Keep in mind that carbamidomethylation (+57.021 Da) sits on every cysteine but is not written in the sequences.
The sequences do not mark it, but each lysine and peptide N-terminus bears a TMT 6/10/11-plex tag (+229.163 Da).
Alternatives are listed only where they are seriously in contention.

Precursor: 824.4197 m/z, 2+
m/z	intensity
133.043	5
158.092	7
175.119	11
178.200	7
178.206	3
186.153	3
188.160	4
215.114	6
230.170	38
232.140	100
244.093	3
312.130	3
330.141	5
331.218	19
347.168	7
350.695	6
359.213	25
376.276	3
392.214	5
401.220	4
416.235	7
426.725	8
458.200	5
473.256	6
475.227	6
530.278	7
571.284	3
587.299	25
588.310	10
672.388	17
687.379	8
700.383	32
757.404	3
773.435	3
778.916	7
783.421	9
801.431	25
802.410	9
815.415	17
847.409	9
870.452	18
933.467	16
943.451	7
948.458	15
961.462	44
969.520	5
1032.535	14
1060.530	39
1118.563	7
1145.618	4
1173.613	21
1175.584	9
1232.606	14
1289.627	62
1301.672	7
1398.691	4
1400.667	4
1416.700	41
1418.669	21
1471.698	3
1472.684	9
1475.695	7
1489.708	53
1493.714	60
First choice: EGGGGITCVLQDGR, 99%
Elemental formula: C64[13C]4H115N20[15N]O24S | Calculated mass: 1646.8249 Da | Precursor error: -0.0 ppm | Cleavages seen: 13 of 13 | Protein: Oxygen-dependent coproporphyrinogen-III oxidase, mitochondrial (Cpox, P36552) | Location: 174-187 | Protein's organism: Mus musculus | Measured neutral mass: 1646.825 Da
Marked peaks: imm. C(cam) = 133.04, y1-NH3+ = 158.09, y1+ = 175.12, y2-NH3+ = 215.11, intact tag = 230.17, y2+ = 232.14, internal-QD = 244.09, y3-NH3+ = 330.14, a1+ = 331.22, y3+ = 347.17, b1+ = 359.21, b2+ = 416.24, y4-NH3+ = 458.20, b3+ = 473.26, y4+ = 475.23, b4+ = 530.28, y5-NH3+ = 571.28, b5+ = 587.30, y5+ = 588.31, a6+ = 672.39, y6+ = 687.38, b6+ = 700.38, a7+ = 773.44, b7-H2O+ = 783.42, b7+ = 801.43, prec-H2O++ = 815.42, y7+ = 847.41, a8+ = 933.47, b8-H2O+ = 943.45, y8+ = 948.46, b8+ = 961.46, a9+ = 1032.54, b9+ = 1060.53, y10+ = 1118.56, a10+ = 1145.62, b10+ = 1173.61, y11+ = 1175.58, y12+ = 1232.61, y13+ = 1289.63, b11+ = 1301.67, b12-H2O+ = 1398.69, b12+ = 1416.70

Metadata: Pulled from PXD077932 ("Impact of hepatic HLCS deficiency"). Taxon: Mus musculus. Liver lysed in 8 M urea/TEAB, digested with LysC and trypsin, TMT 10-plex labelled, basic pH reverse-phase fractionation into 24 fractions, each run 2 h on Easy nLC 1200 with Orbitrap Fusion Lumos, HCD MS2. Conditions of this sample: run type: fraction series; material: liver; genotype: Hlcs floxed; time: 24 h fasted; tmt mix: eGFP-injected control and iCre-injected Hlcs liver knockout; fraction: 20. Enzyme used for proteolysis: trypsin. The instrument was Orbitrap Fusion Lumos, and the fragmentation method was HCD.